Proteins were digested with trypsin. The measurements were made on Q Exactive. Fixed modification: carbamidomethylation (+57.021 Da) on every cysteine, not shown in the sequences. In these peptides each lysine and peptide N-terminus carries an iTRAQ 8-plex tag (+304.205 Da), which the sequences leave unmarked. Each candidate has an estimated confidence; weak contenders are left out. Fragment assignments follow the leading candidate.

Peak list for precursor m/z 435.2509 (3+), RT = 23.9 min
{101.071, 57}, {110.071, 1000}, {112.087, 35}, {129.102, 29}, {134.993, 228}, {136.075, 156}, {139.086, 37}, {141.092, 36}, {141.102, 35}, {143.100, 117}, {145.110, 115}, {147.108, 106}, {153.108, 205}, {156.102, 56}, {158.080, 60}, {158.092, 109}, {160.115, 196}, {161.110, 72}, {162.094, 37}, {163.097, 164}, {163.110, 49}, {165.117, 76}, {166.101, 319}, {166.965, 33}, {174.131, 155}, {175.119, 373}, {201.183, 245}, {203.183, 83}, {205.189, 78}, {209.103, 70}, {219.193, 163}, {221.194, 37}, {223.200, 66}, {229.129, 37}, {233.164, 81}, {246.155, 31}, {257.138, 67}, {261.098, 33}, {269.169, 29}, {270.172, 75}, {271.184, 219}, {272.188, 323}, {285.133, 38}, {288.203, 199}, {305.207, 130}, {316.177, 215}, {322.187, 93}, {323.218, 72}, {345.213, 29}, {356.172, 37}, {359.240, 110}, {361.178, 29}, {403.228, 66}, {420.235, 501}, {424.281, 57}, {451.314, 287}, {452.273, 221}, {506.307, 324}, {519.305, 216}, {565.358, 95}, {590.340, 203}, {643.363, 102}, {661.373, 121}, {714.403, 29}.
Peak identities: [(175.12, "y1"), (246.16, "y2"), (359.24, "y3"), (506.31, "y4"), (643.36, "y5"), (322.19, "y5 2+"), (714.40, "y6"), (420.24, "b1"), (519.31, "b2"), (590.34, "b3"), (661.37, "b4"), (158.09, "y1-NH3"), (229.13, "y2-NH3"), (356.17, "int. AHF"), (110.07, "immonium H"), (112.09, "immonium R-NH3")]
Best candidate: DVAAHFLAR, probability 0.99
Monoisotopic mass: 1302.7351 Da
Intensity explained: 38%
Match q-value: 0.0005
Order taken from the database: none